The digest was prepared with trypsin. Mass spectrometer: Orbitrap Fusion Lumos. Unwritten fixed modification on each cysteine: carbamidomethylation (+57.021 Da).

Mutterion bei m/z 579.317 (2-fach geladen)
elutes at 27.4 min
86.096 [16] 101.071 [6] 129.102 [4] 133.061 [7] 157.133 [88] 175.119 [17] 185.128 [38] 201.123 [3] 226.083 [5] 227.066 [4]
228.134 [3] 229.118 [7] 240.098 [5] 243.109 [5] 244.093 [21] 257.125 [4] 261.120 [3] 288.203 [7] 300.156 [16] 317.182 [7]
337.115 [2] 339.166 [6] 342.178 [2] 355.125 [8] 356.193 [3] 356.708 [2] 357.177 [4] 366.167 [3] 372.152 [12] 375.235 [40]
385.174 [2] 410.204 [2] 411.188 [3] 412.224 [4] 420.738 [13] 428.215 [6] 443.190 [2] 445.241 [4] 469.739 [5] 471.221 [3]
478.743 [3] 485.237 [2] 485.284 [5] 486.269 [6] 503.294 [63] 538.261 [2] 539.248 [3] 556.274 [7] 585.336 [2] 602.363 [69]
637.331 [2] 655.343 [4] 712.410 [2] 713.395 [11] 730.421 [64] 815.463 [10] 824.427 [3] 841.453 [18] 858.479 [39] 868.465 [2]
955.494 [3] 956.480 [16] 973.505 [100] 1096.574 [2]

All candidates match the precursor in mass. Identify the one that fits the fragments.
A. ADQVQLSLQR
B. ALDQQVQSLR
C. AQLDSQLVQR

B, which is ALDQQVQSLR. Match counts for b and y ions: 3 for A, 13 for B and 3 for C.

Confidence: high
Fragment ions:
ion	m/z
y1	175.12
y2	288.20
y3	375.24
y4	503.29
y5	602.36
y6	730.42
y7	858.48
y8	973.51
b2	185.13
b3	300.16
b4	428.22
b5	556.27
b6	655.34
y4-H2O	485.28
y4-NH3	486.27
y5-NH3	585.34
y6-H2O	712.41
y6-NH3	713.40
y6-H2O 2+	356.71
y7-NH3	841.45
y7-H2O 2+	420.74
y8-H2O	955.49
y8-NH3	956.48
y8-NH3 2+	478.74
b4-H2O	410.20
b4-NH3	411.19
b5-H2O	538.26
b5-NH3	539.25
b6-H2O	637.33
a2	157.13
SL internal	201.12
QV internal	228.13
LD internal	229.12
DQ internal	244.09
QQ internal	257.13
QQV internal	356.19
LDQ internal	357.18
DQQ internal	372.15
DQQV internal	471.22
LDQQ internal	485.24
immonium L/I	86.10
immonium Q	101.07